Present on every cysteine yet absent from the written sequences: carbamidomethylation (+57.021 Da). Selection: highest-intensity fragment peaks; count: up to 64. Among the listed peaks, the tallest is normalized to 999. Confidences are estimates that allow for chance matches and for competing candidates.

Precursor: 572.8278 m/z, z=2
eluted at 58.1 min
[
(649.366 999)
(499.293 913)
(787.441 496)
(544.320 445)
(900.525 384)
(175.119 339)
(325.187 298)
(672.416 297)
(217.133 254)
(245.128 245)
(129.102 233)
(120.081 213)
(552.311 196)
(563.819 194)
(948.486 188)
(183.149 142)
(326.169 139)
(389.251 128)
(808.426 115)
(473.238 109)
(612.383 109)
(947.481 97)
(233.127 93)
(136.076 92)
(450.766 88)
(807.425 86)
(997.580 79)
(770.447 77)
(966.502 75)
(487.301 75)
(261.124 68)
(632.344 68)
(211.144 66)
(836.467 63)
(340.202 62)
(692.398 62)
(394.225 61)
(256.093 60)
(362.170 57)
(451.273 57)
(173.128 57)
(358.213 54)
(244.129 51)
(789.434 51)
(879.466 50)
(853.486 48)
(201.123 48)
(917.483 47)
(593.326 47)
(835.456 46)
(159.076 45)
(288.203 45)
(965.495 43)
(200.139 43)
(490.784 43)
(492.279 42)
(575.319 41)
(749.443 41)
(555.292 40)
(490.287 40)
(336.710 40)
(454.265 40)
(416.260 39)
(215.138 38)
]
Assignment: FPLDKGAAAVR - 0.99
Modifications: none; Formula: C52H85N15O14; Monoisotopic mass: 1143.6400 Da; Mass error: +0.9 ppm; Backbone bonds with an ion: 8 of 10; Source protein: Pentraxin family member (LOC127373085, A0A8C4HUZ1); Residues: 28-38; Measured neutral mass: 1143.641 Da
Ion assignments:
[
(649.366 999) ?
(499.293 913) y10 2+
(787.441 496) y8
(544.320 445) y6
(900.525 384) y9
(175.119 339) y1
(325.187 298) ?
(672.416 297) y7
(217.133 254) a2
(245.128 245) b2
(129.102 233) ?
(120.081 213) immonium F
(552.311 196) ?
(563.819 194) p-H2O 2+
(948.486 188) ?
(183.149 142) int. PL-CO
(326.169 139) int. PLD
(389.251 128) ?
(808.426 115) ?
(473.238 109) b4
(612.383 109) ?
(947.481 97) ?
(233.127 93) ?
(136.076 92) ?
(450.766 88) y9 2+
(807.425 86) ?
(997.580 79) y10
(770.447 77) ?
(966.502 75) ?
(487.301 75) y5
(261.124 68) ?
(632.344 68) ?
(211.144 66) int. PL
(836.467 63) ?
(340.202 62) b3-H2O
(692.398 62) ?
(394.225 61) y8 2+
(256.093 60) ?
(362.170 57) ?
(451.273 57) ?
(173.128 57) ?
(358.213 54) b3
(244.129 51) int. DK
(789.434 51) ?
(879.466 50) ?
(853.486 48) ?
(201.123 48) ?
(917.483 47) ?
(593.326 47) ?
(835.456 46) ?
(159.076 45) ?
(288.203 45) ?
(965.495 43) ?
(200.139 43) ?
(490.784 43) y10-NH3 2+
(492.279 42) ?
(575.319 41) ?
(749.443 41) ?
(555.292 40) ?
(490.287 40) y10-H2O 2+
(336.710 40) y7 2+
(454.265 40) int. PLDK
(416.260 39) y4
(215.138 38) ?
]

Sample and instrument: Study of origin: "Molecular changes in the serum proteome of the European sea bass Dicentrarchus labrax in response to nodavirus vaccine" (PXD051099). Source organism: Dicentrarchus labrax. Conditions of this sample: material: blood serum. The sample was digested using trypsin. Tandem mass spectra were obtained on Orbitrap Exploris 480.